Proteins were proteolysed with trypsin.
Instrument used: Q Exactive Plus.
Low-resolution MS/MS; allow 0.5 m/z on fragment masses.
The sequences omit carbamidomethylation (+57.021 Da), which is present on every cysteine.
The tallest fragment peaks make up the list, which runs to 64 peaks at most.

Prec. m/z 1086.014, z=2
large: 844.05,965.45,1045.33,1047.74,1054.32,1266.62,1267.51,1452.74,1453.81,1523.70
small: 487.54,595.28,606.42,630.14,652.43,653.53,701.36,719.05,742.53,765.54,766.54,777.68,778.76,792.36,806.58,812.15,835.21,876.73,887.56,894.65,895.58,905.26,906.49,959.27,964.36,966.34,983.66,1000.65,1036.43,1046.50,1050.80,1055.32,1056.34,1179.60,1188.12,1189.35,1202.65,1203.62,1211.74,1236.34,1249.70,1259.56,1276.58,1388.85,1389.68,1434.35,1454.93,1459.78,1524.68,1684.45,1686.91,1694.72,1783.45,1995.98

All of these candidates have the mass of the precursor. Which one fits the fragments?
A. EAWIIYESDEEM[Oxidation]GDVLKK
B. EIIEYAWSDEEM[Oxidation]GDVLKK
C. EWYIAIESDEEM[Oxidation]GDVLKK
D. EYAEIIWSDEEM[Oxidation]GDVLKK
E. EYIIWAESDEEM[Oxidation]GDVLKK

EIIEYAWSDEEM[Oxidation]GDVLKK, option B.

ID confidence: 99%
Annotation: y4 = 487.54, b6-H2O = 701.36, y7 = 806.58, y14++ = 844.05, b7-H2O = 887.56, y16++ = 965.45, y10 = 1179.60, y11-NH3 = 1249.70, y11 = 1266.62, y11 isotope = 1267.51, y12 = 1452.74, y12 isotope = 1453.81, y13 = 1523.70, y13 isotope = 1524.68, y14 = 1686.91